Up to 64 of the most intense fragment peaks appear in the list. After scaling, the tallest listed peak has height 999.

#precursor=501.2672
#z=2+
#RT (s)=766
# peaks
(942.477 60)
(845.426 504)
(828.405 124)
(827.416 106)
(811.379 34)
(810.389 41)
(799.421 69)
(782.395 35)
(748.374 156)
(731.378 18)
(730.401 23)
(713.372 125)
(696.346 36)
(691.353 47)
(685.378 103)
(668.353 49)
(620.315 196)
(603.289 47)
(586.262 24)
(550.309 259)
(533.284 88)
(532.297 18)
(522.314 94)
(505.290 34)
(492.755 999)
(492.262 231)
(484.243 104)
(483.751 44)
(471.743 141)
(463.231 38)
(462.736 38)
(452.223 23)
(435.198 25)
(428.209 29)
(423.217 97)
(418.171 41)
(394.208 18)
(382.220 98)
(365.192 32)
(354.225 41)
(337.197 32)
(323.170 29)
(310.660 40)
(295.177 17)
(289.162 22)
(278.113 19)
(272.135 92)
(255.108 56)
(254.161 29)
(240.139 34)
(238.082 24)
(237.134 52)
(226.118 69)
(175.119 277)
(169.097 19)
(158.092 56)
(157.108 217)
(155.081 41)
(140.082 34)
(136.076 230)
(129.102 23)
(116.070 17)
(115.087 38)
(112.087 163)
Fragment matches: 175.119 [y1 +R]; 289.162 [y2 +N]; 452.223 [y3 +Y]; 620.315 [y5 +PA]; 310.660 [y5^2]; 691.353 [y6 +A]; 748.374 [y7 +G]; 845.426 [y8 +P]; 423.217 [y8^2]; 254.161 [b2 +RP]; 382.220 [b4 +GA]; 240.139 [b5^2 +P]; 550.309 [b6 +A]; 713.372 [b7 +Y]; 827.416 [b8 +N]; 157.108 [y1-H2O]; 158.092 [y1-NH3]; 272.135 [y2-NH3]; 435.198 [y3-NH3]; 603.289 [y5-NH3]; 828.405 [y8-NH3]; 237.134 [b2-NH3]; 365.192 [b4-NH3]; 532.297 [b6-H2O]; 533.284 [b6-NH3]; 696.346 [b7-NH3]; 810.389 [b8-NH3]; 354.225 [a4]; 522.314 [a6]; 685.378 [a7]; 799.421 [a8]; 492.262 [prec-H2O^2]; 492.755 [prec-NH3^2]; 155.081 [int(PG)]; 169.097 [int(AP)]; 226.118 [int(PGA)]; 278.113 [int(YN)]; 323.170 [int(PGAP)]; 394.208 [int(PGAPA)]; 112.087 [imm. R-NH3]; 136.076 [imm. Y]
What it could be: {"RPGAPAYNR": "99%"}
Mods: none | Molecular formula: C43H68N16O12 | Theoretical neutral mass: 1000.5203 Da | Error: -0.4 ppm | Explained intensity: 84% | Bonds covered: 8 of 8 | Residues whose order the peaks leave open: none

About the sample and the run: Experimental condition: run type: standard. MS/MS fragmentation: HCD. Origin: chemical peptide synthesis.